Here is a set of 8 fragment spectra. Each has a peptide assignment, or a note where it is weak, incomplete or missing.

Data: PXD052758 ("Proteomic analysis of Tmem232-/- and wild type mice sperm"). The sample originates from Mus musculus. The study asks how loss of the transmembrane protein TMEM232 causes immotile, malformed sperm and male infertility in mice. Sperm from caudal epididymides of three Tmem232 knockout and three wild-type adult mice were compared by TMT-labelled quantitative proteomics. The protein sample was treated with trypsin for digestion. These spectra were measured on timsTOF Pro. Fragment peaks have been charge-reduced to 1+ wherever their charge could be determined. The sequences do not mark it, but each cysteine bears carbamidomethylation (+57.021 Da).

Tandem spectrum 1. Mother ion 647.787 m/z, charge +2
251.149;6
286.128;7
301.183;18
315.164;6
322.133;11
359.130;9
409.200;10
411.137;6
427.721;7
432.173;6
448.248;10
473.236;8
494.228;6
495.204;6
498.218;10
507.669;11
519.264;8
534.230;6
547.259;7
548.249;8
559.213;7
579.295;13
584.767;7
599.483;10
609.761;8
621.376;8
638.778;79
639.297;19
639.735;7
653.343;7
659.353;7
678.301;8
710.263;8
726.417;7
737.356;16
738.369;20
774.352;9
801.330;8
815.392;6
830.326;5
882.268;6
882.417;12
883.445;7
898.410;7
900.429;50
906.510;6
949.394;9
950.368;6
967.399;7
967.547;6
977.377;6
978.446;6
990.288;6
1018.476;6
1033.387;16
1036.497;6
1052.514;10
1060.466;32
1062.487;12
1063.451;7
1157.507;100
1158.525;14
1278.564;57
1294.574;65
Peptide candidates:
1) HPCYSAMFGPK - confident
Calculated mass: 1293.5634 Da; Backbone bonds with an ion: 7 of 10; Source protein: Cysteine-rich protein 1 (Crip1, P63254); Observed mass: 1293.559 Da
Fragment matches: 301.183 y3, 448.248 y4, 579.295 y5, 638.778 parent-H2O++, 710.263 PCYSAM internal, 737.356 y7, 882.417 y8-H2O, 900.429 y8, 1033.387 b9-H2O, 1060.466 y9, 1157.507 y10

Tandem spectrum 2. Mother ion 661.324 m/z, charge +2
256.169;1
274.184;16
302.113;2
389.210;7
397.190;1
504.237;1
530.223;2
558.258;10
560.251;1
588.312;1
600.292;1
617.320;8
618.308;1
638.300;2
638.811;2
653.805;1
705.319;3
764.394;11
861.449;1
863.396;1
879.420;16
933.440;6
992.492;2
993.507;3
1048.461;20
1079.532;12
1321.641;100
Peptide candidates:
1) M[+15.9949]LS[-18.0106]LDFLDDVR - tentative
Observed mass: 1320.633 Da
Fragment matches: 274.184 y2, 389.210 y3, 504.237 y4, 558.258 b5, 600.292 y5-NH3, 617.320 y5, 705.319 b6, 764.394 y6, 879.420 y7, 933.440 b8, 992.492 y8, 1048.461 b9, 1321.641 parent

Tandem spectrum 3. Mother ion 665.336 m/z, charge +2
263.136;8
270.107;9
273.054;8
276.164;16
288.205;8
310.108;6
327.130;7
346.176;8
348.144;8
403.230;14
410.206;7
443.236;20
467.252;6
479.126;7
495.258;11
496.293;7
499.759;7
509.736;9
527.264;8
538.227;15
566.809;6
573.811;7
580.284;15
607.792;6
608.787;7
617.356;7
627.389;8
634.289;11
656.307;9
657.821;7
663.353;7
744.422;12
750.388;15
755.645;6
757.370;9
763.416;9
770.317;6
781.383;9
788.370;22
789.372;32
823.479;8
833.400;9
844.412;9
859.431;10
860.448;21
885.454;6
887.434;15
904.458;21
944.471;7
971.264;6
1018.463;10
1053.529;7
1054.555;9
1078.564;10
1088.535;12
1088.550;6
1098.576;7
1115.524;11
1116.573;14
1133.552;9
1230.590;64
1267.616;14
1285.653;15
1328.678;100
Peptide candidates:
1) VPYYNIHPMPV - confident
Calculated mass: 1328.6587 Da; Backbone bonds with an ion: 6 of 10; Source protein: GDH/6PGL endoplasmic bifunctional protein (H6pd, Q8CFX1); Observed mass: 1328.657 Da
Fragment matches: 346.176 y3, 443.236 y4, 580.284 y5, 750.388 b6, 887.434 b7, 1115.524 b9, 1133.552 y9, 1230.590 y10

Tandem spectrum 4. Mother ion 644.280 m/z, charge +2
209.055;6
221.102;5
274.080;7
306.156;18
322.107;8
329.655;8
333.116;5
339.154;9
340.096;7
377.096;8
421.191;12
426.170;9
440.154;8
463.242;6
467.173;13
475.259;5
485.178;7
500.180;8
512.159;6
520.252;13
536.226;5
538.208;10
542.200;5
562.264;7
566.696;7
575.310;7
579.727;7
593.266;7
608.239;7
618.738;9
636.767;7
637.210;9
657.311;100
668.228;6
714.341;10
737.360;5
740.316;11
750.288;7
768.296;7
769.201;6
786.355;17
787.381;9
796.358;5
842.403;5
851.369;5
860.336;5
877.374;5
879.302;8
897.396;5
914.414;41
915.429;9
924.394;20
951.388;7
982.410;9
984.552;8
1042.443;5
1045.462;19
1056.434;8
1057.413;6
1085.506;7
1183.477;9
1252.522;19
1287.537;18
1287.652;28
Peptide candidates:
1) NQMQEHVDMR - confident
Calculated mass: 1286.5496 Da; Backbone bonds with an ion: 7 of 9; Source protein: Collagen alpha-1(VI) chain (Col6a1, Q04857); Observed mass: 1286.545 Da
Fragment matches: 306.156 y2, 421.191 y3, 485.178 b4-NH3, 520.252 y4, 657.311 y5, 740.316 a6, 750.288 b6-H2O, 768.296 b6, 786.355 y6, 897.396 y7-NH3, 914.414 y7, 982.410 b8, 1045.462 y8

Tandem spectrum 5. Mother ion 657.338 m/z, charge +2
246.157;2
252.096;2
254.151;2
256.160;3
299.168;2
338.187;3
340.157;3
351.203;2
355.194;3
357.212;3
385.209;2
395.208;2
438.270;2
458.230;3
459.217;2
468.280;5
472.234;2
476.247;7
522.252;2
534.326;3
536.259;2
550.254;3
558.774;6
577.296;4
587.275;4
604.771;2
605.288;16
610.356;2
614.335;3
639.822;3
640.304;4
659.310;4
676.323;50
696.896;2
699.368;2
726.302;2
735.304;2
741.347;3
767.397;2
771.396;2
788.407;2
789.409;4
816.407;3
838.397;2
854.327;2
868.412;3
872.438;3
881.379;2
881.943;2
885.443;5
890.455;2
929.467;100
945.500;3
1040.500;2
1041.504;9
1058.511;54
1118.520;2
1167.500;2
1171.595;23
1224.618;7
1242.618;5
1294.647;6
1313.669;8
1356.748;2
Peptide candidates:
1) AALEGT[-18.0106]LAETEAR - leaning
Observed mass: 1312.661 Da
Fragment matches: 246.157 y2, 254.151 GT[-18.0106]L internal, 357.212 a4, 385.209 b4, 395.208 y7++, 458.230 y4-H2O, 459.217 y4-NH3, 476.247 y4, 577.296 y11-H2O++, 587.275 y5-H2O, 605.288 y5, 676.323 y6, 771.396 y7-H2O, 789.409 y7, 872.438 y8, 929.467 y9, 1040.500 y10-H2O, 1058.511 y10, 1171.595 y11, 1224.618 y12-H2O, 1242.618 y12, 1313.669 parent

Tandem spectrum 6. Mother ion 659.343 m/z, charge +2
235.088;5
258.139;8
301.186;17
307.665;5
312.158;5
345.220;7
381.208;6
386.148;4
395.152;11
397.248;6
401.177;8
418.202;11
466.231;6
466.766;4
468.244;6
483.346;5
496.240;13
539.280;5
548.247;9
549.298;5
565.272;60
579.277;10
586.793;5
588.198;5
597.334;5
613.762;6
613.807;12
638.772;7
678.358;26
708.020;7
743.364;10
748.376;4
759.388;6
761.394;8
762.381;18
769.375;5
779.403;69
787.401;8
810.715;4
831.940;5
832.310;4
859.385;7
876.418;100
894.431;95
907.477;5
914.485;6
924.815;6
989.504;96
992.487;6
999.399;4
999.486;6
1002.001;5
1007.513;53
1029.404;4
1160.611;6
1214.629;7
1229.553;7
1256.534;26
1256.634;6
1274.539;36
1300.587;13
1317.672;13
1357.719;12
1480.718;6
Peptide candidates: no peptide assigned
Observed mass: 1316.671 Da

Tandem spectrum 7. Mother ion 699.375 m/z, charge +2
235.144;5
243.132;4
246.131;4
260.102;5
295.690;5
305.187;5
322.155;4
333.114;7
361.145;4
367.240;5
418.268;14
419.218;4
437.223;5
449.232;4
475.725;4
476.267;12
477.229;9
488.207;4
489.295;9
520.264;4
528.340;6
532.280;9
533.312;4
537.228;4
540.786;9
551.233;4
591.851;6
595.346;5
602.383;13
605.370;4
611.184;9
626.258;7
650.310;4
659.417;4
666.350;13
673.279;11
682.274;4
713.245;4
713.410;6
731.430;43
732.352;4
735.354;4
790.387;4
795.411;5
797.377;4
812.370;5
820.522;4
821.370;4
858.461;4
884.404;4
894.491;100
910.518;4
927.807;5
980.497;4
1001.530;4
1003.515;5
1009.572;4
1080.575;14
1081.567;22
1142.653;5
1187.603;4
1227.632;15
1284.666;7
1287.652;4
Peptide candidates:
1) LGFWYEIALASK - confident
Calculated mass: 1396.7391 Da; Backbone bonds with an ion: 9 of 11; Source protein: Epididymal-specific lipocalin-5 (Lcn5, A2AJB7); Observed mass: 1396.735 Da
Fragment matches: 243.132 EI internal, 305.187 y3, 418.268 y4, 489.295 y5, 532.280 y9-NH3++, 540.786 y9++, 602.383 y6, 626.258 FWYE internal, 713.410 y7-H2O, 731.430 y7, 894.491 y8, 980.497 b8, 1080.575 y9, 1227.632 y10, 1284.666 y11

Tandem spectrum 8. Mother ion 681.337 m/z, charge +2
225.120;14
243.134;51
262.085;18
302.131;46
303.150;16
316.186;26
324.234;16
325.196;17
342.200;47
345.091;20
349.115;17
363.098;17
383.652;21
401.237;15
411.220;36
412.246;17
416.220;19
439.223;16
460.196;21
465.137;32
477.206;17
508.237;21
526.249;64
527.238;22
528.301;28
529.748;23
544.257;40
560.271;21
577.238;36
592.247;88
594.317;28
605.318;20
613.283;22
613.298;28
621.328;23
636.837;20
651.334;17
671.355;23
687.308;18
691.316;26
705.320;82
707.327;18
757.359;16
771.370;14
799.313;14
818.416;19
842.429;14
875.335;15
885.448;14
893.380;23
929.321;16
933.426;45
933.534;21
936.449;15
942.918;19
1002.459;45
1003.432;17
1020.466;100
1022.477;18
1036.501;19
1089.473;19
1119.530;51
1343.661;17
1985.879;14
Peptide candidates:
1) ELVLSEMNSPSR - doubtful
2) ELVSLEMNSPSR - doubtful
The order of two neighbouring residues is in doubt.
Observed mass: 1360.659 Da
Fragment matches (best match): 225.120 b2-H2O, 243.134 b2, 342.200 b3, 560.271 y5, 671.355 b6, 691.316 y6, 1002.459 y9-H2O, 1003.432 y9-NH3, 1020.466 y9, 1119.530 y10